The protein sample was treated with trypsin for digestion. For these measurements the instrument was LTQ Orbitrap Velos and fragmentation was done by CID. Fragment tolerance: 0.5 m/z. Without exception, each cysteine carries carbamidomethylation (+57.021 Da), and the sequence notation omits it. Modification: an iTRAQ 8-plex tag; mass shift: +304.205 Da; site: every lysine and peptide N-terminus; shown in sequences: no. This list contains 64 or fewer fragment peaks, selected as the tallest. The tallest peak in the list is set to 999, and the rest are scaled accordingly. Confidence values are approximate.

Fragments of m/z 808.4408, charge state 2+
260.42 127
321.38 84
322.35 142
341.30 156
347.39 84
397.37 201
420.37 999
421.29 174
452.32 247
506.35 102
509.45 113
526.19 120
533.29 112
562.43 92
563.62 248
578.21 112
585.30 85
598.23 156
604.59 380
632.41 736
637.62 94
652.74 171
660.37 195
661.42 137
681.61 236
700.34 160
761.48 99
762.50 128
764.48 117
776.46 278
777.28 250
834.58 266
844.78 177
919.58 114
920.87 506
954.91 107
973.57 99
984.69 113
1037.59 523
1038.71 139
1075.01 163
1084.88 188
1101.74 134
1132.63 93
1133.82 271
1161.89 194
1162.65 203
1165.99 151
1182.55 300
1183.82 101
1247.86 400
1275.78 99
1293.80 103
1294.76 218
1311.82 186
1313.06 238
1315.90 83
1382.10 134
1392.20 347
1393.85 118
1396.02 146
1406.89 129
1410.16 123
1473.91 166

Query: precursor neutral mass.
From (m/z − 1.00728) × 2 we get 1614.867 Da.

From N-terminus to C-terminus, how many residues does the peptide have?
A total of 8 residues.

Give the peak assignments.
y(5)+ 984.69 | b(1)+ +D 420.37 | b(2)+ +L 533.29 | b(3)+ +V 632.41 | b(4)+ +E 761.48 | b(6)+ +M(+15.99)E 1037.59 | y(2)-NH3+ 562.43 | a(3)+ 604.59 | b(1)+ M+1 421.29 | b(6)+ M+1 1038.71

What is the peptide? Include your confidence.
DLVEM(+15.99)EQK - 98%

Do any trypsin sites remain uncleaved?
None present.